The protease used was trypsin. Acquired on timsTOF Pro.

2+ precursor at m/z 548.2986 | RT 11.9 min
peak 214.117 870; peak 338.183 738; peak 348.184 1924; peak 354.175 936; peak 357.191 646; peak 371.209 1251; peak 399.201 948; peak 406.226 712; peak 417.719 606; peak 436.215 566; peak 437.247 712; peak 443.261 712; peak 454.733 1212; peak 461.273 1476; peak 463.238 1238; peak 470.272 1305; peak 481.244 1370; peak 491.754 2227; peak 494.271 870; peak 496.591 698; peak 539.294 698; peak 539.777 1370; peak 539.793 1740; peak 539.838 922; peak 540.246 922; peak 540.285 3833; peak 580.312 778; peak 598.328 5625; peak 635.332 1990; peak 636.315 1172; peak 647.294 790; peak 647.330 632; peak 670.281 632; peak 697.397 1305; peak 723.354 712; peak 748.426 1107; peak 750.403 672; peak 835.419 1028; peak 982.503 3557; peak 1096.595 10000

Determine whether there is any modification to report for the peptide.
No modifications to list.

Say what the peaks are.
  348.184 y4
  461.273 y5
  598.328 y6
  697.397 y7
  406.226 y8++
  463.238 y9++
  982.503 y10
  491.754 y10++
  399.201 b4
  635.332 b6
  443.261 y5-H2O
  580.312 y6-H2O
  454.733 y9-NH3++
  481.244 b5-NH3
  539.294 parent-H2O++
  539.793 parent-NH3++
  214.117 NV internal
  338.183 HIS internal
  437.247 VHIS internal

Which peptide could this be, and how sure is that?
{"IGNNVHISGGK": "very strong"}

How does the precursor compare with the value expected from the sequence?
-0.6 ppm, based on a calculated m/z of 548.2989.

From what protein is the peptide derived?
Glucose-1-phosphate adenylyltransferase (SAMN05444388_115111, A0A1M5V2U2), residues 384 to 394.